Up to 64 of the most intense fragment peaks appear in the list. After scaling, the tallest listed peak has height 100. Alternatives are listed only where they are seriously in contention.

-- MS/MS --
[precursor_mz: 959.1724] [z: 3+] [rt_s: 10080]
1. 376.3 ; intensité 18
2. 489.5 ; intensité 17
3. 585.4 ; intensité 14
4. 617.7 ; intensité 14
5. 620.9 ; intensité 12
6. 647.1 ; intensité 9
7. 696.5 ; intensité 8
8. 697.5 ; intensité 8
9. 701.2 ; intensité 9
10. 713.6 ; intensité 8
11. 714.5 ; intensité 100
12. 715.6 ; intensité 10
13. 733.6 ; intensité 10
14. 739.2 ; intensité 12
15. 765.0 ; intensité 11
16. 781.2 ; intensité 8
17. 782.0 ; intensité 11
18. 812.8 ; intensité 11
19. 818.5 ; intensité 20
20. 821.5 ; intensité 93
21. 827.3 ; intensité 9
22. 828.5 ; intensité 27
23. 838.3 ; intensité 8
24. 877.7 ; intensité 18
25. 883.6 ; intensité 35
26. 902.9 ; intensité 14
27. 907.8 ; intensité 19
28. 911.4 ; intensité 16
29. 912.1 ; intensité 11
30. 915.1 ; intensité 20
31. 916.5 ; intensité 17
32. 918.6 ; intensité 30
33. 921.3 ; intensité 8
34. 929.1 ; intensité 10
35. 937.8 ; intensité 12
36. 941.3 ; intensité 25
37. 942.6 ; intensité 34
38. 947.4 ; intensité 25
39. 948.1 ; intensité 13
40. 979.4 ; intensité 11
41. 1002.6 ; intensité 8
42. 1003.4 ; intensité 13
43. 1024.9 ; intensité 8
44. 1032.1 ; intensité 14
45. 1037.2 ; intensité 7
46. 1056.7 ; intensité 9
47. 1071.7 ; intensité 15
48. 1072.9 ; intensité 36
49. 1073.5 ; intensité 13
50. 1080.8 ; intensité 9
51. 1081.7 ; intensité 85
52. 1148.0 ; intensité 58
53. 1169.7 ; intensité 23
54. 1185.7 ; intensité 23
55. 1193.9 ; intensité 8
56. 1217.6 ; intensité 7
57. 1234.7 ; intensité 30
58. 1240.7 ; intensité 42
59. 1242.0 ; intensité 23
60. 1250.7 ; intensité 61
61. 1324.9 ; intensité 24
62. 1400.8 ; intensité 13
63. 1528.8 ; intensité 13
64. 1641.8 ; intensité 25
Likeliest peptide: [+229.1629]-ALINGDENLAC[+57.0215]QIYENNPQLK[+229.1629] (confidence 0.99)
PTMs: a TMT 6/10/11-plex tag on the N-terminus, carbamidomethylation on C11 and a TMT 6/10/11-plex tag on K21; Chemical formula: C119[13C]8H205N31[15N]2O40S; Calculated monoisotopic mass: 2874.4951 Da; Error: +0.1 ppm; Backbone bonds with an ion: 12 of 20; Protein match: Ankyrin repeat and IBR domain-containing protein 1 (ANKIB1, Q9P2G1); Organism: Homo sapiens; Neutral mass: 2874.495 Da; Order not shown by the fragments: A1-D6, E7-N8, E15-N16, P18-Q19
Identified fragments: 714.5 [y4] | 821.5 [b13^2+] | 1081.7 [b17^2+] | 1250.7 [b20^2+] | 1240.7 [b10] | 942.6 [y6 or b7] | 1234.7 [y8] | 828.5 [y5] | 1641.8 [b13] | 1169.7 [b9] | 818.5 [y11^2+] | 376.3 [y1] | 489.5 [y2] | 1071.7 [y7] | 902.9 [b14^2+] | 1032.1 [y15^2+] | 1528.8 [b12] | 1400.8 [b11] | 620.9 [b10^2+] | 765.0 [b12^2+] | 715.6 [y4 isotope] | 1056.7 [b8] | 701.2 [b11^2+] | 696.5 [y4-H2O] | 1024.9 [b16^2+] | 1193.9 [b19^2+] | 1217.6 [y8-NH3]

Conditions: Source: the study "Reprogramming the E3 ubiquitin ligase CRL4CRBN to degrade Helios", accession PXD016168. Biological source: Homo sapiens. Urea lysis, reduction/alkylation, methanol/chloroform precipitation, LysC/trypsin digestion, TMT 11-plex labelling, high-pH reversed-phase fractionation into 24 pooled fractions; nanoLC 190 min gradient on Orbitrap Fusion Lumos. The proteins underwent trypsin digestion. The instrument was Orbitrap Fusion Lumos, and the fragmentation method was CID. Fragment m/z values are accurate only to about 0.5.